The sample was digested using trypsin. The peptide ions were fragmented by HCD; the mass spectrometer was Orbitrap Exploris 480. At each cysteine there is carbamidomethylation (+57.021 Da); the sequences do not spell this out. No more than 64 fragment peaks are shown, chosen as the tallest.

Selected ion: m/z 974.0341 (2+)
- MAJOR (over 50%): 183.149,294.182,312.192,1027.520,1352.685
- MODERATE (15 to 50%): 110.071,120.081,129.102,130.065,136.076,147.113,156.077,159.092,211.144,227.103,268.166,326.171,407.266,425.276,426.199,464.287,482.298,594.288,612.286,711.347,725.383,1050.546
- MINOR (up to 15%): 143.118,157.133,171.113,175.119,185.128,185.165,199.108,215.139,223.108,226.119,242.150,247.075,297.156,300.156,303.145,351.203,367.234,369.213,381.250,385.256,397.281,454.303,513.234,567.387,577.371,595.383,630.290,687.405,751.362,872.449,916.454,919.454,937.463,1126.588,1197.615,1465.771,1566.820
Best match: GIPITLPEVPAQESVIFH
Estimated confidence: confident
Lower-ranked matches: nothing close
Formula: C91H143N21O26; Monoisotopic mass: 1946.0513 Da; Precursor error: +1.2 ppm; Explained intensity: 51%; Order not shown by the fragments: G1-I2, P7-E8, P10-I16
Fragment ions: y1 = 156.077; y2 = 303.145; y9 = 1027.520; y10 = 1126.588; y12 = 1352.685; y13 = 1465.771; y14 = 1566.820; b2 = 171.113; b3 = 268.166; b4 = 381.250; b5 = 482.298; b6 = 595.383; b5-H2O = 464.287; b6-H2O = 577.371; a2 = 143.118; a5 = 454.303; a6 = 567.387; PIT-H2O internal = 294.182; PAQ internal = 297.156; PIT internal = 312.192; PEV internal = 326.171; IPIT internal = 425.276; PAQE internal = 426.199; PAQES internal = 513.234; H immonium = 110.071; F immonium = 120.081